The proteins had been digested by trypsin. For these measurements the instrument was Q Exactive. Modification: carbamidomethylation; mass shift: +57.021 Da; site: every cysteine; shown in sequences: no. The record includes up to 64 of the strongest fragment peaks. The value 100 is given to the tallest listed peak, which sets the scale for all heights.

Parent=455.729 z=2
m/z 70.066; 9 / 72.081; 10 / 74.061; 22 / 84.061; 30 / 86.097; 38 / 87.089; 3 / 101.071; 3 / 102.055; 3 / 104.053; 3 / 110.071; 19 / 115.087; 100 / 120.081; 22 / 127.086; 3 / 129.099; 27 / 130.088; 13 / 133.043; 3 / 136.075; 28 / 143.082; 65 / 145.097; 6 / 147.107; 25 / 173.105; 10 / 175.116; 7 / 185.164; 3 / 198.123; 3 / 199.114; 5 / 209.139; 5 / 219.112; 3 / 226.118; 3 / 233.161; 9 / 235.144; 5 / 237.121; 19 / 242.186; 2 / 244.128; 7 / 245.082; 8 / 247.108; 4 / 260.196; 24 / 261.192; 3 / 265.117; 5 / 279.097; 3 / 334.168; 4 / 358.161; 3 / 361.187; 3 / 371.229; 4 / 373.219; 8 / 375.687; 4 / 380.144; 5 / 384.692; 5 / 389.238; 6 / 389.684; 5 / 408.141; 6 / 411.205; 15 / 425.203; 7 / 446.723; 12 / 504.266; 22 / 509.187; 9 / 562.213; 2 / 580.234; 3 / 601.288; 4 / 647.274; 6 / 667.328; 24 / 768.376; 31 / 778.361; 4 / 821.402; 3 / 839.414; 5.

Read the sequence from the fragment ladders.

The precursor ion (m/z 455.729, charge 2+) has a neutral mass of 909.443 Da.

y series, read from the C-terminus, beginning at water plus a proton (19.018):
y2 260.196: +241.178 = a mass that would fit K + L/I
y3 389.238: +129.042 = E
y4 504.266: +115.028 = D
y5 667.328: +163.062 = Y
y6 768.376: +101.048 = T
y7 839.414: +71.038 = A
From: last y ion; to: whole peptide (MH+); difference: 71.04 = A

Beginning at a proton (1.007), read the b ions from the N-terminus:
b2 143.082: +142.075 = possibly A + A
b3 244.128: +101.046 = T

Reading, N- to C-terminus: AATYDE[241.178] (unresolved stretches are given as masses).

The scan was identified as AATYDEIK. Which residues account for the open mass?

241.178: IK, 241.179 by calculation
Whole peptide: calculated 909.444 Da, measured 909.443.

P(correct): 0.99
Assigned peaks: {"immonium T": 74.06, "immonium L/I": 86.10, "immonium E": 102.06, "a2": 115.09, "y1-NH3": 130.09, "immonium Y": 136.08, "b2": 143.08, "b3-H2O": 226.12, "int TY-CO": 237.12, "y2-H2O": 242.19, "b3": 244.13, "int TY-H2O": 247.11, "y2": 260.20, "int TY": 265.12, "int YD": 279.10, "y5 2+": 334.17, "int DEI": 358.16, "y3-H2O": 371.23, "y6-H2O 2+": 375.69, "int TYD": 380.14, "y6 2+": 384.69, "y3": 389.24, "int YDE": 408.14, "y7-H2O 2+": 411.21, "prec-H2O 2+": 446.72, "y4": 504.27, "int TYDE": 509.19, "y5": 667.33, "y6": 768.38, "y7-H2O": 821.40, "y7": 839.41}